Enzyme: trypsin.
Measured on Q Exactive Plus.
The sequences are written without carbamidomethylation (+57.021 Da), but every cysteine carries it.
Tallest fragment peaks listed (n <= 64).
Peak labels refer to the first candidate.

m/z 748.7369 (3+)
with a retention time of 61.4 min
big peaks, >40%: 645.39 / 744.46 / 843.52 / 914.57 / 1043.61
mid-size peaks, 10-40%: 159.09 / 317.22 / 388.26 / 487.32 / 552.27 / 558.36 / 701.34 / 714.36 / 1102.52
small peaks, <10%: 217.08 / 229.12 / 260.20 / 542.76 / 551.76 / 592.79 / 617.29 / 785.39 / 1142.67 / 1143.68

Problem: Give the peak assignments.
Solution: y8 744.46, y7 645.39, y9 843.52, y10 914.57, y11 1043.61, b10 1102.52, y6 558.36, b13^2 701.34, y4 388.26, y5 487.32, b6 714.36, b10^2 13C 552.27, immonium W 159.09, y3 317.22, y12 13C 1143.68, b10^2 551.76, b10-18^2 542.76, int SE 217.08, b7 785.39, b11-17^2 592.79, y12 1142.67, int EV 229.12, y2 260.20

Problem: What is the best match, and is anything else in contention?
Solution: WKGENVATSEVEAVVSAVAGLK
Probability correct: 99%

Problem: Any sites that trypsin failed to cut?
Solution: Uncut after K2; total 1.

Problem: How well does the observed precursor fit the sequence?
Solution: With a calculated m/z of 748.7339, the error comes to +4.1 ppm.